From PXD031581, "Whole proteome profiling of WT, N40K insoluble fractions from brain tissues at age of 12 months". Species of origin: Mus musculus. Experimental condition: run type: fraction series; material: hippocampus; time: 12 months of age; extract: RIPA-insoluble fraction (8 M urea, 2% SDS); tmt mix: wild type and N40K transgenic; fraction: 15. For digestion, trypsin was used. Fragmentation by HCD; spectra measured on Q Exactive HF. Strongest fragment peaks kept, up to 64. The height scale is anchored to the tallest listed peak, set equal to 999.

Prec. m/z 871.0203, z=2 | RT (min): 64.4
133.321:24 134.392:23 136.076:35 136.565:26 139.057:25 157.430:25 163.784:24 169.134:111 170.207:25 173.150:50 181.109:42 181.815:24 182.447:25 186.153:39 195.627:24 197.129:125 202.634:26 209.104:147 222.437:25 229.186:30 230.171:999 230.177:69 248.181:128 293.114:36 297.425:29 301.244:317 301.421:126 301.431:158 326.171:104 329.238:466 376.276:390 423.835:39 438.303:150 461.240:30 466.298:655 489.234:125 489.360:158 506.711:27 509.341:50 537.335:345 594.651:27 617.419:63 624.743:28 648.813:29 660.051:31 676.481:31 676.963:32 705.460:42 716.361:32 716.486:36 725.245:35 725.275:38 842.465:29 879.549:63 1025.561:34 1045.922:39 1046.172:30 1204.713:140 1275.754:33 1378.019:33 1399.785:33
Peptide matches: {"[+229.1629]-VHAPVEYVQIK[+229.1629]": "90%"}
Modified residues: a TMT 6/10/11-plex tag on the N-terminus and a TMT 6/10/11-plex tag on K11; Formula: C76[13C]8H135N17[15N]2O20; Theoretical neutral mass: 1740.0340 Da; Precursor mass error: -4.6 ppm; Cleavages seen: 8 of 10; Precursor neutral mass: 1740.026 Da
Assigned peaks:
376.276  y1
489.360  y2
617.419  y3
716.486  y4
879.549  y5
1204.713  y8
1275.754  y9
329.238  b1
466.298  b2
537.335  b3
1025.561  b7
301.244  a1
438.303  a2
509.341  a3
169.134  internal PV-CO
181.109  internal HA-CO
197.129  internal PV
209.104  internal HA
293.114  internal EY
326.171  internal PVE
489.234  internal PVEY
716.361  internal PVEYVQ
136.076  imm Y
230.171  tag ion